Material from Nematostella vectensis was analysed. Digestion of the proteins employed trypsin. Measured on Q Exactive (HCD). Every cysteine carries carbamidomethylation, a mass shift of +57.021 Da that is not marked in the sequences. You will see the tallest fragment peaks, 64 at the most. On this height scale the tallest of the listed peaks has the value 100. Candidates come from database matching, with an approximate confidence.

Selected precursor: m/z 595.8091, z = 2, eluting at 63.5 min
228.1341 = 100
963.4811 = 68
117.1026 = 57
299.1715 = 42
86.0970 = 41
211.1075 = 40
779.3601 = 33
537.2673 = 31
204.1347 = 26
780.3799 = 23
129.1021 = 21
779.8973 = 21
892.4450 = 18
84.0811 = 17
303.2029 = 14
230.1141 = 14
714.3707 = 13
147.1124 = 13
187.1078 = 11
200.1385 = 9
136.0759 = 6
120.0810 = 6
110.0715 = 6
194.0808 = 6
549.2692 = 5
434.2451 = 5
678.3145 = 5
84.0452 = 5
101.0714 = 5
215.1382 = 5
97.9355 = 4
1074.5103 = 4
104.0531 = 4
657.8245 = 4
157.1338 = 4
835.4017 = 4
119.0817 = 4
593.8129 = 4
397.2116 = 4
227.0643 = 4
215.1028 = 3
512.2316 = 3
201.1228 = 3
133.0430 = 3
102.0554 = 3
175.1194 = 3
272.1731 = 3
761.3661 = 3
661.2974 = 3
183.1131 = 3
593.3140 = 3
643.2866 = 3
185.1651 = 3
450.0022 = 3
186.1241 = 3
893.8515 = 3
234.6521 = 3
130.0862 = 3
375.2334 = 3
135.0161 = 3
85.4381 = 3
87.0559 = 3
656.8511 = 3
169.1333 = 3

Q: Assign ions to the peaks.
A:
147.1124 y1
204.1347 y2
303.2029 y3
434.2451 y4
549.2692 y5
678.3145 y6
779.3601 y7
892.4450 y8
963.4811 y9
228.1341 b2
299.1715 b3
129.1021 y1-H2O
130.0862 y1-NH3
186.1241 y2-H2O
187.1078 y2-NH3
1074.5103 y10-NH3
537.2673 y10-H2O²⁺
211.1075 b2-NH3
200.1385 a2
215.1382 int. LT
84.0452 immonium E-H2O
84.0811 immonium K-NH3
86.0970 immonium L/I
101.0714 immonium Q
102.0554 immonium E
104.0531 immonium M

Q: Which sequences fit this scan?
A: VQALTEDMVGK - 99%

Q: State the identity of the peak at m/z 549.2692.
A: It is y5 at m/z 549.2692: the last 5 residues (DMVGK), charge 1+.

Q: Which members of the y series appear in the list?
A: y1, y2, y3, y4, y5, y6, y7, y8 and y9.

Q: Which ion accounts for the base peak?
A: m/z 228.1341 is b2: the first 2 residues (VQ), charge 1+.

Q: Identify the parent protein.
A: Aspartate--tRNA ligase, cytoplasmic (NEMVEDRAFT_v1g205625, A7S265), residues 57 to 67.